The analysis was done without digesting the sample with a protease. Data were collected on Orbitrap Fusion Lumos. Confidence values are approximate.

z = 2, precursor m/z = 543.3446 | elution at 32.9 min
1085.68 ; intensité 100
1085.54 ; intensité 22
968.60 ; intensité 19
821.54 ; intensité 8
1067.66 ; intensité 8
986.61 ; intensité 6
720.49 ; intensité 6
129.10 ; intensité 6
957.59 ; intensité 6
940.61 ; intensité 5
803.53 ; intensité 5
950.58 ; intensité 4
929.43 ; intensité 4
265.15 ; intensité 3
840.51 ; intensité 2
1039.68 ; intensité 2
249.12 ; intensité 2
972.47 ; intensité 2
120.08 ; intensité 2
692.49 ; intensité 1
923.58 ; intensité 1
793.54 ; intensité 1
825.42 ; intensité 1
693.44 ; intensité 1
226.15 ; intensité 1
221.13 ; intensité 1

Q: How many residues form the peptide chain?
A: The peptide has 9 residues.

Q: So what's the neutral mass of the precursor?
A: Applying (m/z − 1.00728) × 2 yields 1084.675 Da.

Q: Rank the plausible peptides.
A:
- KPRKPITFV, probability 99%

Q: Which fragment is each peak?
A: 120.08 [immonium F], 226.15 [b2], 265.15 [y2], 692.49 [a6], 693.44 [internal PRKPIT], 720.49 [b6], 793.54 [a7], 803.53 [b7-H2O], 821.54 [b7], 940.61 [a8], 950.58 [b8-H2O], 957.59 [y8], 968.60 [b8], 1085.68 [parent]

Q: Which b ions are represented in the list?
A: b2, b6, b7 and b8.